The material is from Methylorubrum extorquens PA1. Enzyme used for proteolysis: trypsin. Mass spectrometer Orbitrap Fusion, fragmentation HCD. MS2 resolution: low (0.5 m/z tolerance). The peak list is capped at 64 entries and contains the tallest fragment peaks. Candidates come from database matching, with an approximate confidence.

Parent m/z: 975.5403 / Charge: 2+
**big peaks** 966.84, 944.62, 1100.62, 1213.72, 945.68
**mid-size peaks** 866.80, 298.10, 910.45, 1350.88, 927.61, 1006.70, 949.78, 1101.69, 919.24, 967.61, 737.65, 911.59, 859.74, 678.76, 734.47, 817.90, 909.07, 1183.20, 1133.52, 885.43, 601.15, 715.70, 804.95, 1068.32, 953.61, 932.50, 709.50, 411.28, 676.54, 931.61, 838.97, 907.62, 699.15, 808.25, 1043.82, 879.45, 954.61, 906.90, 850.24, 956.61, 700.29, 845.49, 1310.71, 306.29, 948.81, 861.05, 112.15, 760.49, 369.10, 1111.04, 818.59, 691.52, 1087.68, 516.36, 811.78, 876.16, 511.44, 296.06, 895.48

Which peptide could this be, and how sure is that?
  LTTLGNHLGVPIAFFHGR: very strong, 99%

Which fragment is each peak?
ion	m/z
p-H2O++	966.84
y8	944.62
y10	1100.62
y11	1213.72
y8 M+1	945.68
y12	1350.88
y8-NH3	927.61
b10	1006.70
y10 M+1	1101.69
y17++	919.24
y6	734.47
a7	709.50
b4-H2O	411.28
b9	907.62
y9	1043.82
y4	516.36

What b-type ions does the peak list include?
b9 and b10.

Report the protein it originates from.
Phosphoenolpyruvate carboxylase (ppc, A0A1S1P929), residues 599 to 616.